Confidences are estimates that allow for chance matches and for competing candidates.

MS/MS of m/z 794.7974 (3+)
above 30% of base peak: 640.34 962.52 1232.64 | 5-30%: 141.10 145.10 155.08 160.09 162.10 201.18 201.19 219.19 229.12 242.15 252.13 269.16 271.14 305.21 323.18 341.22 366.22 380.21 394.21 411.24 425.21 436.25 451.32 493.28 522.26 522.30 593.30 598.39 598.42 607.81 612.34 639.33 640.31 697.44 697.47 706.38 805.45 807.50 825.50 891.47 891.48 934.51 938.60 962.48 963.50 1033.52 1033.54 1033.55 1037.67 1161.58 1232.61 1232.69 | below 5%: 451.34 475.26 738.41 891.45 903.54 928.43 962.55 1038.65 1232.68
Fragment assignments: 155.08 [int(PG)], 242.15 [int(LQ)], 252.13 [int(PPG)], 305.21 [cleaved tag], 341.22 [int(VLQ)], 394.21 [int(PPGAA)], 425.21 [int(PGAAQ)], 436.25 [b1], 451.32 [y1], 475.26 [b2-H2O], 493.28 [b2], 598.39 [y2], 612.34 [a3], 640.34 [b3], 697.47 [y3], 807.50 [y4-H2O], 825.50 [y4], 891.47 [b6], 934.51 [a7], 938.60 [y5], 962.52 [b7], 1033.55 [b8], 1037.67 [y6], 1232.64 [b10]
Candidate sequences:
1. (itraq8)-MGFPPGAAQALVLQVFK(itraq8): very strong
Elemental formula: C98[13C]14H180N26[15N]2O26S
Calculated monoisotopic mass: 2381.3755 Da
Precursor error: -2.1 ppm
Intensity explained: 55%
Bond coverage: 13 of 16
Protein match: NudC domain-containing protein 3 (Nudcd3, Q8R1N4)
Protein positions: 51-67
Taxon: Mus musculus
Precursor neutral mass: 2381.370 Da
Residues whose order the peaks leave open: P4-G6, Q9-A10

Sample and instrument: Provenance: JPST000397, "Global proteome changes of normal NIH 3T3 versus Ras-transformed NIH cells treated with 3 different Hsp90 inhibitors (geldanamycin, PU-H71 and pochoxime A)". This one is from Mus musculus. Sample conditions: material: cultured fibroblast cells; time: 24 h treatment; medium: DMEM with 10% fetal bovine serum; mixed in run: normal NIH-3T3 and Ras-transformed NIH-3T3 cells treated with vehicle (DMSO), geldanamycin, PU-H71 or pochoxime A. Protein cleavage by trypsin. The data come from TripleTOF 5600.